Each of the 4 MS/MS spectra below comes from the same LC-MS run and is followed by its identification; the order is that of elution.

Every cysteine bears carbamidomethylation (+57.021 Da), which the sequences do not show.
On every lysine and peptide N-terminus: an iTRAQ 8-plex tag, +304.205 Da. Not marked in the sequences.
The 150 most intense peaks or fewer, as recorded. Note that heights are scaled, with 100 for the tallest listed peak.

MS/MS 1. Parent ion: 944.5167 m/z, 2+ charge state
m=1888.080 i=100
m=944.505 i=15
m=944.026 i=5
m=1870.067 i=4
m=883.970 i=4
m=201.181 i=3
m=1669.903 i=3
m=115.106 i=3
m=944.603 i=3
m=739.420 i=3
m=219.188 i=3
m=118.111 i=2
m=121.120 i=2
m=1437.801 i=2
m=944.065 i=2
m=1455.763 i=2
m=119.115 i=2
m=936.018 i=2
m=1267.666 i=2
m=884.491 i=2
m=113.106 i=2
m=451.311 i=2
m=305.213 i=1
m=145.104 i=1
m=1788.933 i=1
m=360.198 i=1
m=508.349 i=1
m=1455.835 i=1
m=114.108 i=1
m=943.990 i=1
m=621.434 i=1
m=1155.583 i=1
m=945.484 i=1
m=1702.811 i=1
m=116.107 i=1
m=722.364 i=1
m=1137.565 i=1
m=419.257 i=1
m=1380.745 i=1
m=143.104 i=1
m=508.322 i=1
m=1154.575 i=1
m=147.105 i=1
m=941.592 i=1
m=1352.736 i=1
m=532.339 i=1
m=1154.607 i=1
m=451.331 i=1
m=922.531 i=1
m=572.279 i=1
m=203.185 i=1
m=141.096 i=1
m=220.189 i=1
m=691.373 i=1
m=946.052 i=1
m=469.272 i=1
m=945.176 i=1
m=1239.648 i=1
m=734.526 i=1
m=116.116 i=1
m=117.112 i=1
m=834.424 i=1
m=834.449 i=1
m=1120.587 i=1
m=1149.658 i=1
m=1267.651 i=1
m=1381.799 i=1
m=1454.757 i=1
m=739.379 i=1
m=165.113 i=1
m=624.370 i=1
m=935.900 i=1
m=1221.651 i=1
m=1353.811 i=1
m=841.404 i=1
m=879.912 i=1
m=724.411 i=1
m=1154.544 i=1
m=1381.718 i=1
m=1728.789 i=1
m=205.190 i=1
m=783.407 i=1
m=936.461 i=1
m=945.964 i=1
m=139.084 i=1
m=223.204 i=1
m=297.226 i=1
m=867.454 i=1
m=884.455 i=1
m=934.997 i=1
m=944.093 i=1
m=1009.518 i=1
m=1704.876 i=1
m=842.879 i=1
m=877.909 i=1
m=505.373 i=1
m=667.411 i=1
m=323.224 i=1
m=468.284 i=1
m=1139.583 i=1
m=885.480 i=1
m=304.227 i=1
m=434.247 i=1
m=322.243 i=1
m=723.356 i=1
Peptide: YRDQGTELLGK (90%)
Assigned peaks: 451.31: y1, 508.35: y2, 621.43: y3, 468.28: b1, 624.37: b2, 739.42: b3, 867.45: b4, 1154.58: b7, 1267.67: b8, 1380.75: b9, 722.36: b3-NH3, 1137.57: b7-NH3, 936.02: parent-NH3²⁺, 1888.08: parent, 305.21: whole tag, 113.11: reporter, 114.11: reporter, 115.11: reporter, 116.11: reporter, 116.12: reporter, 117.11: reporter, 118.11: reporter, 119.12: reporter, 121.12: reporter, 1155.58: b7 13C

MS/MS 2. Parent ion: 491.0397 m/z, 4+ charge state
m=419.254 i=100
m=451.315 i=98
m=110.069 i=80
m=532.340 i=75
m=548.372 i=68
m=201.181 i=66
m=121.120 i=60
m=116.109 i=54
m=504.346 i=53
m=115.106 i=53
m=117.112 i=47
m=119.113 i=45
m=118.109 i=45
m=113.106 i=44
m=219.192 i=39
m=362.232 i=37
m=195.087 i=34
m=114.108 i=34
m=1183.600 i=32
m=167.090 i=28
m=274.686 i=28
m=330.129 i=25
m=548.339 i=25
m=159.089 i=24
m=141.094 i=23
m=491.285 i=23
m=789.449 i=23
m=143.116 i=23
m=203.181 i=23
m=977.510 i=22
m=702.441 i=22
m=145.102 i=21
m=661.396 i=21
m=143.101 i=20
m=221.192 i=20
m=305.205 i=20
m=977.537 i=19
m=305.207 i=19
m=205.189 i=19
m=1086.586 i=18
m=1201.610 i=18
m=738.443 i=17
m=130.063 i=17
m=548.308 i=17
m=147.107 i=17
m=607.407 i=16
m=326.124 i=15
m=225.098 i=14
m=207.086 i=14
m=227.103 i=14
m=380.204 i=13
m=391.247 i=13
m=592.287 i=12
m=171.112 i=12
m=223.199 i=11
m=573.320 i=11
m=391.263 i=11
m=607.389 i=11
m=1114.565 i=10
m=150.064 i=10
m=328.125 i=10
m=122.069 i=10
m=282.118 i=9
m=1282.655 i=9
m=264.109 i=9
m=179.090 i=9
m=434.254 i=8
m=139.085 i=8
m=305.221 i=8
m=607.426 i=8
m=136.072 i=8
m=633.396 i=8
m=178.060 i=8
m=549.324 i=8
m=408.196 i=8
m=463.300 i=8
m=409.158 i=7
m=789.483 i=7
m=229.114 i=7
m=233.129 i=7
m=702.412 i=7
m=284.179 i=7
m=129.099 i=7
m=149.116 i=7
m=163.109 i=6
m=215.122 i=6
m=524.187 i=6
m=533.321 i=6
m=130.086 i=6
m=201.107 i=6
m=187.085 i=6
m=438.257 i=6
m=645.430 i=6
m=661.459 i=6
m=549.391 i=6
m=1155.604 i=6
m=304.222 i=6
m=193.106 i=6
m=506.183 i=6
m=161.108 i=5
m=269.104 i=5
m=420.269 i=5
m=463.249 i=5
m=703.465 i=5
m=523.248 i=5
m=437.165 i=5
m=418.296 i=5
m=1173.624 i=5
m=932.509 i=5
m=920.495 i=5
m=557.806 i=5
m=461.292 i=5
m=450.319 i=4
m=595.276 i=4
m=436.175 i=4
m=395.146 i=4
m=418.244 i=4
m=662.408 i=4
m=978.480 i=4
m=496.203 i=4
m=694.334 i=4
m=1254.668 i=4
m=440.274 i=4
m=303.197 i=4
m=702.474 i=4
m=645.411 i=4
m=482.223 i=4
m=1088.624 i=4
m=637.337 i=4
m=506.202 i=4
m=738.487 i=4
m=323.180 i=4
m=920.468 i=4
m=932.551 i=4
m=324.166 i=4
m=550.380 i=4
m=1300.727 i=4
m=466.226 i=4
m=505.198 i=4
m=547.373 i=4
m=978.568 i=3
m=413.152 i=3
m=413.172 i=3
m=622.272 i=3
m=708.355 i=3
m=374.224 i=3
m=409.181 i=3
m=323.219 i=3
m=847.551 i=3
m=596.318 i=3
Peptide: WGLQMGHSVLPK (95%); GWLQMGHSVLPK (5%)
These differ by one swap of neighbours.
Assigned peaks for the leading candidate: 451.32: y1, 548.37: y2, 274.69: y2²⁺, 661.46: y3, 847.55: y5, 1300.73: y9, 434.25: y9³⁺, 548.31: b2, 661.40: b3, 789.45: b4, 920.50: b5, 977.51: b6, 1114.57: b7, 1201.61: b8, 1183.60: b8-H2O, 592.29: b8-H2O²⁺, 1282.66: b9-H2O, 463.30: a1, 633.40: a3, 264.11: int. GHS-H2O, 282.12: int. GHS, 324.17: int. HSV, 326.12: int. MGH, 110.07: immonium H, 159.09: immonium W, 113.11: reporter, 114.11: reporter, 115.11: reporter, 116.11: reporter, 117.11: reporter, 118.11: reporter, 119.11: reporter, 121.12: reporter

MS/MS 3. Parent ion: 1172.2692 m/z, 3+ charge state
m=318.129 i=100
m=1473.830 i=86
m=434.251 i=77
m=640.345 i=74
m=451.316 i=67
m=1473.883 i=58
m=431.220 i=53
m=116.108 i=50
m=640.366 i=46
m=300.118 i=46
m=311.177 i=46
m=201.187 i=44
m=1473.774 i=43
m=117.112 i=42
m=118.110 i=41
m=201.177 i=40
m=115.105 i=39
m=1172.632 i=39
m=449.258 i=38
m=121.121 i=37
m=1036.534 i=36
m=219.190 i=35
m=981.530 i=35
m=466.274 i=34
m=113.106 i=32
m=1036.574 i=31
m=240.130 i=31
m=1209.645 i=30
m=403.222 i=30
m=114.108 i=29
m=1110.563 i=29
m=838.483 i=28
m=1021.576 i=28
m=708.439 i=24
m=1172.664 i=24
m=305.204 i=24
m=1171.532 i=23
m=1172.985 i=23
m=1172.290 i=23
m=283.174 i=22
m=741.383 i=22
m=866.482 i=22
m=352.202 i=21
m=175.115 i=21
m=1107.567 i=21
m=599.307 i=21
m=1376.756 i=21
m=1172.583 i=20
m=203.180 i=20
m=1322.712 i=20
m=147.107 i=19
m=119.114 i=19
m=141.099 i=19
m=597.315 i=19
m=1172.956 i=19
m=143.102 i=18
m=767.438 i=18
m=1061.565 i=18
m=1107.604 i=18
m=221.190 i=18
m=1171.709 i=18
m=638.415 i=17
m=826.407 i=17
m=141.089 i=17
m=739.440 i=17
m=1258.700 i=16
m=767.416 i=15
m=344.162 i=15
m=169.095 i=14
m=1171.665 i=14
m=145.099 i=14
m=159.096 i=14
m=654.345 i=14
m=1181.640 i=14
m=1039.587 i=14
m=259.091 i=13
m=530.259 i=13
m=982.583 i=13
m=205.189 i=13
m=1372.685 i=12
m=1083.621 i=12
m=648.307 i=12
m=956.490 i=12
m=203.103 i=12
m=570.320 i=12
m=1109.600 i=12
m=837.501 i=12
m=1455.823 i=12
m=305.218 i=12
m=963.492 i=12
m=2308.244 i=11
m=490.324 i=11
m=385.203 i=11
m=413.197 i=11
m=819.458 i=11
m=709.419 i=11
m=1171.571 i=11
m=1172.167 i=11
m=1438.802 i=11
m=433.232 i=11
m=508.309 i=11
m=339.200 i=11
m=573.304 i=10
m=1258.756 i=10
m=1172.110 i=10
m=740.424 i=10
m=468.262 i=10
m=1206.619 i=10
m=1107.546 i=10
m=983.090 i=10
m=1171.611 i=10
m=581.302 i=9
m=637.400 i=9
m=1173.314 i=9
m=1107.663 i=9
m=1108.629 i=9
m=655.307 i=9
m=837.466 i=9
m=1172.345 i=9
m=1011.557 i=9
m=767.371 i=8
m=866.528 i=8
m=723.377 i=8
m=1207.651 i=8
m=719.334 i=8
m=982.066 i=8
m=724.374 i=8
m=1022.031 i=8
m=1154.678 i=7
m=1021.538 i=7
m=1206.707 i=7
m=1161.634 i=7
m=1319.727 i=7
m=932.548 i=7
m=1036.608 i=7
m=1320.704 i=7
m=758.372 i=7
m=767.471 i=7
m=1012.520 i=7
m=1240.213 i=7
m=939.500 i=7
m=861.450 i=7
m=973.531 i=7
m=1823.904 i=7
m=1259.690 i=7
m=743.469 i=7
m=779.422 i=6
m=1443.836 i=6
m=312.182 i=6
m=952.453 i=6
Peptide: EYGLVDEVIDDGKPGLVAPIADSSPPPR (99%)
Assigned peaks: 466.27: y4, 640.35: y6, 826.41: y8, 939.50: y9, 1036.53: y10, 1107.57: y11, 1319.73: y13, 1376.76: y14, 1473.83: y15, 982.07: y17²⁺, 1039.59: y18²⁺, 973.53: y26³⁺, 434.25: b1, 597.32: b2, 654.35: b3, 767.42: b4, 866.48: b5, 981.53: b6, 1110.56: b7, 1209.65: b8, 1322.71: b9, 1021.54: b13²⁺, 352.20: y3-NH3, 449.26: y4-NH3, 1455.82: y15-H2O, 1258.70: y22-H2O²⁺, 963.49: b6-H2O, 1061.57: b14-NH3²⁺, 1181.64: a8, 113.11: reporter, 114.11: reporter, 115.11: reporter, 116.11: reporter, 117.11: reporter, 118.11: reporter, 119.11: reporter, 121.12: reporter, 1022.03: b13²⁺ 13C

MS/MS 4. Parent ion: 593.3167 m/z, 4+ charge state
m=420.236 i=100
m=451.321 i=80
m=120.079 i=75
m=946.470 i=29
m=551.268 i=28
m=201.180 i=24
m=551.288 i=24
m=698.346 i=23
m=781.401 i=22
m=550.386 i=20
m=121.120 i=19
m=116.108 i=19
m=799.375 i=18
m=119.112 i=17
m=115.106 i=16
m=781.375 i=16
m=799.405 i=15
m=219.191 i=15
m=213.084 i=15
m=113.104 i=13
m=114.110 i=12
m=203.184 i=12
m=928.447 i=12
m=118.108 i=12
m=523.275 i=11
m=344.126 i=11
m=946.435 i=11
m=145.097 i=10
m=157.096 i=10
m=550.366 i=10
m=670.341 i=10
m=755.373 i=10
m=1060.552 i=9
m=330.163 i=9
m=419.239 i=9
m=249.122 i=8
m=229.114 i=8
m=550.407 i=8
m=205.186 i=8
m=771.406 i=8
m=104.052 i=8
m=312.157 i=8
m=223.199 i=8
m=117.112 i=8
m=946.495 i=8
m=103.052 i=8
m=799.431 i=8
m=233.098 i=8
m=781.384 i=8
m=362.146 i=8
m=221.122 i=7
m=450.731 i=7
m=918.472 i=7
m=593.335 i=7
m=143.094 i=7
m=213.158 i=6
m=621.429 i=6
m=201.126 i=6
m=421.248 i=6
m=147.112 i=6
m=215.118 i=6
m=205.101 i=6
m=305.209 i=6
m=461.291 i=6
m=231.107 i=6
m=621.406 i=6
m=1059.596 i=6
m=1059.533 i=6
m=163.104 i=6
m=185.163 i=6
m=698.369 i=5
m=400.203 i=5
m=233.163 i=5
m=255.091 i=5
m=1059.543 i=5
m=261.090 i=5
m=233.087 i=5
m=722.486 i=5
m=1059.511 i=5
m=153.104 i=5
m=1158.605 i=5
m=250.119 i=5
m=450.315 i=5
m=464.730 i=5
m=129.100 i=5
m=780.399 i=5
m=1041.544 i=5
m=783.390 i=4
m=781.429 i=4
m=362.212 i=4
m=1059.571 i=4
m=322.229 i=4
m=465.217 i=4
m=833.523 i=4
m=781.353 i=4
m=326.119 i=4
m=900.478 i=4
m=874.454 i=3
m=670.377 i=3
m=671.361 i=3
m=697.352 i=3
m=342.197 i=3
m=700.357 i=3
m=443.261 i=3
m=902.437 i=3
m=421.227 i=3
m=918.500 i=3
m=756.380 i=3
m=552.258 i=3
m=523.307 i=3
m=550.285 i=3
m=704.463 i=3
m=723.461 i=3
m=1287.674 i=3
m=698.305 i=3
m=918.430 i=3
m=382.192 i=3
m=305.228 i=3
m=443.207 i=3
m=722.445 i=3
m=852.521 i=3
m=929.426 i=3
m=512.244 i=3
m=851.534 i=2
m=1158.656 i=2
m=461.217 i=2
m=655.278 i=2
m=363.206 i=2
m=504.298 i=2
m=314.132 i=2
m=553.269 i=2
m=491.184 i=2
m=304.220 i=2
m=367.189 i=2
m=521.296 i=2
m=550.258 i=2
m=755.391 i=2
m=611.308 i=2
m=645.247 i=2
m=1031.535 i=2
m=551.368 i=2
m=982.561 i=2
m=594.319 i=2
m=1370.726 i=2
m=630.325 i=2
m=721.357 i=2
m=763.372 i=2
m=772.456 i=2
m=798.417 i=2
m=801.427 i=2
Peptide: DMFTFLVETMETAVK (99%)
Assigned peaks: 451.32: y1, 550.39: y2, 621.43: y3, 722.49: y4, 851.53: y5, 982.56: y6, 420.24: b1, 551.29: b2, 698.35: b3, 799.41: b4, 946.47: b5, 1059.54: b6, 1158.61: b7, 1287.67: b8, 704.46: y4-H2O, 833.52: y5-H2O, 781.38: b4-H2O, 928.45: b5-H2O, 1041.54: b6-H2O, 1370.73: b9-H2O, 523.28: a2, 670.34: a3, 771.41: a4, 918.47: a5, 362.21: int. TFL, 491.18: int. ETME, 104.05: immonium M, 113.10: reporter, 114.11: reporter, 115.11: reporter, 116.11: reporter, 117.11: reporter, 118.11: reporter, 119.11: reporter, 121.12: reporter

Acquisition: The material is from Arachis hypogaea. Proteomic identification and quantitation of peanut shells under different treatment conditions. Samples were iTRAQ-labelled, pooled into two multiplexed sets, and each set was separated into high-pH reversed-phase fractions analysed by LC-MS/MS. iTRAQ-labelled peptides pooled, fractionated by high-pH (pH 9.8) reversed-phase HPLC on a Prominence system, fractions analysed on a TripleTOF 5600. Conditions of this sample: run type: fraction series; material: shell; extract: high-pH reversed-phase peptide fraction; itraq channels: mixed treatment conditions. Proteins were subjected to digestion with trypsin. Note that the instrument was TripleTOF 5600.